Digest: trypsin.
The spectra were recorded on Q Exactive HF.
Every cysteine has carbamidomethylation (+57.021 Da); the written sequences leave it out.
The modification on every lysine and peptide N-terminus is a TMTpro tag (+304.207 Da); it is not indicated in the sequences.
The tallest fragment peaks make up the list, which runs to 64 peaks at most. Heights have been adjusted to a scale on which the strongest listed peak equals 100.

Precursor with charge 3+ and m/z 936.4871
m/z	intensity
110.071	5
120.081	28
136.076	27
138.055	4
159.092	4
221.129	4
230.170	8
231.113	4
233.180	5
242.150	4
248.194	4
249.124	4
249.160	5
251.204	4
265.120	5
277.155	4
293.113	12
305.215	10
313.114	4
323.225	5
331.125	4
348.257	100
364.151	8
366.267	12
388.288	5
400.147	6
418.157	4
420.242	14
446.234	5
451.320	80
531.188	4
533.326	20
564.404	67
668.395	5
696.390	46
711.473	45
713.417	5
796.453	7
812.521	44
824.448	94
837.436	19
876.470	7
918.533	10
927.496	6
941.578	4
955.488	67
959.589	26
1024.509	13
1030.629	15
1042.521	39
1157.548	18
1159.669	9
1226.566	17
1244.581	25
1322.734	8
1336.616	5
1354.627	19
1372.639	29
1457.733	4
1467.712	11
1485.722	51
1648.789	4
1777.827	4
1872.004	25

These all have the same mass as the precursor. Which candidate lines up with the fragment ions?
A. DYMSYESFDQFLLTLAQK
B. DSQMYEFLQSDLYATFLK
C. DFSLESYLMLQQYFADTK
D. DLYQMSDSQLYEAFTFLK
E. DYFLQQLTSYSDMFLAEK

(D)
Matched b and y ions stand at 2 for A, 5 for B, 2 for C, 20 for D and 2 for E.

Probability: 99%
Assignments:
120.081: immonium F
136.076: immonium Y
221.129: FT-CO internal
231.113: FT-H2O internal
242.150: QL internal
249.124: FT internal
249.160: LY-CO internal
265.120: YE-CO internal
277.155: LY internal
293.113: YE internal
305.215: whole tag
313.114: DSQ-H2O internal
331.125: DSQ internal
364.151: YEA internal
418.157: SDSQ internal
420.242: b1
451.320: y1
533.326: b2
564.404: y2
668.395: a3
696.390: b3
711.473: y3
796.453: a4
812.521: y4
824.448: b4
927.496: a5
941.578: y5-H2O
955.488: b5
959.589: y5
1024.509: b6-H2O
1030.629: y6
1042.521: b6
1157.548: b7
1159.669: y7
1226.566: b8-H2O
1244.581: b8
1322.734: y8
1354.627: b9-H2O
1372.639: b9
1457.733: a10
1467.712: b10-H2O
1485.722: b10
1648.789: b11
1777.827: b12